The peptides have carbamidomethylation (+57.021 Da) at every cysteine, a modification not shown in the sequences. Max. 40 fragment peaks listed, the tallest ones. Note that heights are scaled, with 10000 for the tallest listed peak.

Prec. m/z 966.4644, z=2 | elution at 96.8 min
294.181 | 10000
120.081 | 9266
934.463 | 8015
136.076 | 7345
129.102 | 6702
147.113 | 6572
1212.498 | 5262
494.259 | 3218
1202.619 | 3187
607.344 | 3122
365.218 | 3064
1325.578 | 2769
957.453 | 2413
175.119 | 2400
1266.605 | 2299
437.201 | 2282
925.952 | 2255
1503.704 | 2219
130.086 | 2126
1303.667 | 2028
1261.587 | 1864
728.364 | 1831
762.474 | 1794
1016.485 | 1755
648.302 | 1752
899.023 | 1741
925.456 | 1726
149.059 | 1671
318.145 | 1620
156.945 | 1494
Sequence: ATYTQTHM[+15.9949]DFIIEAFK
Confidence: very high
PTMs: oxidation on M8; Precursor mass error: +0.4 ppm; Bond coverage: 8 of 15
Identified fragments: 294.18: y2, 120.08: immonium F, 934.46: precursor-CH4SO 2+, 136.08: immonium Y, 129.10: y1-H2O, 147.11: y1, 1212.50: b10, 494.26: y4, 1202.62: y10-CH4SO, 607.34: y5, 365.22: y3, 1325.58: b11, 957.45: precursor-H2O 2+, 1266.61: y10, 437.20: b4, 1503.70: b13-CH4SO, 130.09: y1-NH3, 1303.67: y11-CH4SO, 1261.59: b11-CH4SO, 648.30: b6-H2O, 318.15: b3-H2O

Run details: Peptides were generated by digestion with trypsin. The peptides were measured on Q Exactive HF.